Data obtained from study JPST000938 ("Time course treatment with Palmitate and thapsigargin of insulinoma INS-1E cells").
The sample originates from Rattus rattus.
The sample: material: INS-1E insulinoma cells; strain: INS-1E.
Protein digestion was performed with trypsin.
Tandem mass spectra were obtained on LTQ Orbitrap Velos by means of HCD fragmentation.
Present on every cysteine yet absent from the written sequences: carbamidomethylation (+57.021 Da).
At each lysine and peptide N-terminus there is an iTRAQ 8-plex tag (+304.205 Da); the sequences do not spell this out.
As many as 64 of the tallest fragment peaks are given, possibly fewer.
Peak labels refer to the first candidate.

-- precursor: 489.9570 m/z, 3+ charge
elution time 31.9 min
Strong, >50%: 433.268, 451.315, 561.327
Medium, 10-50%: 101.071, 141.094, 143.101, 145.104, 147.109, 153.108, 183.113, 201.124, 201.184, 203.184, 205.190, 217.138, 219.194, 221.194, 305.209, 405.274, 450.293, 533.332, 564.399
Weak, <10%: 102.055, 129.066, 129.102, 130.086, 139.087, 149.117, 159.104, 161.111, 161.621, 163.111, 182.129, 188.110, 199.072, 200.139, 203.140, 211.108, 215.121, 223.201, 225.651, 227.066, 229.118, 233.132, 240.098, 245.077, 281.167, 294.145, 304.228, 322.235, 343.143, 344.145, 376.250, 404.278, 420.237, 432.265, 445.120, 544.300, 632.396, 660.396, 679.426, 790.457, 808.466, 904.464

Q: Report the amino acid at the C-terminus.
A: Lysine, written K.

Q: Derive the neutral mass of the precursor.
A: The value is 1466.849 Da, the product of (m/z − 1.00728) and 3.

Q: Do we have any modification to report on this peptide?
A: No reportable modification.

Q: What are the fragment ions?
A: 101.07: immonium Q, 102.06: immonium E, 305.21: tag ion, 344.15: VED internal, 405.27: a(1), 433.27: b(1), 451.32: y(1), 533.33: a(2), 544.30: b(2)-17, 561.33: b(2), 564.40: y(2), 632.40: a(3), 660.40: b(3), 679.43: y(3), 790.46: y(4)-18, 808.47: y(4), 904.46: b(5)

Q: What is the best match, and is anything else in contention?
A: QQVEDLK, probability 0.99

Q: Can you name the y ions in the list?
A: y1, y2, y3 and y4.

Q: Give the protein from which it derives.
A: Upstream stimulatory factor 1 (Usf1, Q5HZX6, Rattus norvegicus), residues 280 to 286.

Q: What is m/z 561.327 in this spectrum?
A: At m/z 561.327: b(2), corresponding to the first 2 residues (QQ), charge 1+.

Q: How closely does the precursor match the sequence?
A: Theoretical m/z = 489.9591, thus error = -4.2 ppm.